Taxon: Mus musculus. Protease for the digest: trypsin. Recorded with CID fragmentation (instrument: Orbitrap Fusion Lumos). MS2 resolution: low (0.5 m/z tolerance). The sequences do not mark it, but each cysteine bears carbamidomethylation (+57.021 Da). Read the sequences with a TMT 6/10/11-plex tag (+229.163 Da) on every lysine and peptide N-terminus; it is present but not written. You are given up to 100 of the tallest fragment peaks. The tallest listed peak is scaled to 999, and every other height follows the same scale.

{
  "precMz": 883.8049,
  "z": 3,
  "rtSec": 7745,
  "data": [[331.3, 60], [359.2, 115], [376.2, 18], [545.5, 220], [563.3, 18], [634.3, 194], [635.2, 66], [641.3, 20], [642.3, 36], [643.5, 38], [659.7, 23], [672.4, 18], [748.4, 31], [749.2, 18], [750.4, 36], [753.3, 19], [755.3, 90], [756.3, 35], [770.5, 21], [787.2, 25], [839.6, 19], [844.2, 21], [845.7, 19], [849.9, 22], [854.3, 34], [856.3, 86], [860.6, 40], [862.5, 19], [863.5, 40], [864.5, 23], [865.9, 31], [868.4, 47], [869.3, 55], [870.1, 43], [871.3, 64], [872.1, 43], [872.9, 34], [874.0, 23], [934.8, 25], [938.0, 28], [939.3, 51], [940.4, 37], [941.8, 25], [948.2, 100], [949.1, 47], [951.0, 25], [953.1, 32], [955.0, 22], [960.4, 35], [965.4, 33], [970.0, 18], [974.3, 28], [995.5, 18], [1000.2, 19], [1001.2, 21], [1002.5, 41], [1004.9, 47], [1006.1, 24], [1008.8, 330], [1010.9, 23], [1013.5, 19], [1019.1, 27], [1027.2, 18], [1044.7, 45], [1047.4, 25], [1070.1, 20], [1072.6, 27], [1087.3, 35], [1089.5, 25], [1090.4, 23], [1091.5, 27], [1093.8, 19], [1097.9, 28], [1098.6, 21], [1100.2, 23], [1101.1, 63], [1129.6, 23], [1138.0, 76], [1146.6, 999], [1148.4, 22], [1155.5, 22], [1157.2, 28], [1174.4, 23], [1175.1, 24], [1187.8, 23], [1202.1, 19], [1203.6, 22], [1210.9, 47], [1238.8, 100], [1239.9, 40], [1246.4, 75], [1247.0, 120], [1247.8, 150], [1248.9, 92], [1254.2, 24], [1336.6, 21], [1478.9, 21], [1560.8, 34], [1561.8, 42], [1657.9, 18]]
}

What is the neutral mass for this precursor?
2648.393 Da = 3 × (m/z − 1.00728).

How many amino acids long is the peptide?
The peptide has 20 residues.

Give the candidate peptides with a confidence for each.
EPWLLASQYQDAIRDALFQR
Confidence: 99%

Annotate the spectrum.
- b15^2+, 1008.8
- y9^2+, 545.5
- y5, 634.3
- b1, 359.2
- y16^2+, 948.2
- b4, 755.3
- y14^2+, 856.3
- y5 13C, 635.2
- b5, 868.4
- b3, 642.3
- b4 13C, 756.3
- b11, 1560.8
- y12^2+, 748.4
- y9, 1089.5
- b14^2+, 951.0
- y4, 563.3

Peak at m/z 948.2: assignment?
m/z 948.2 is due to y16^2+, that is, the last 16 residues (LASQYQDAIRDALFQR), charge 2+.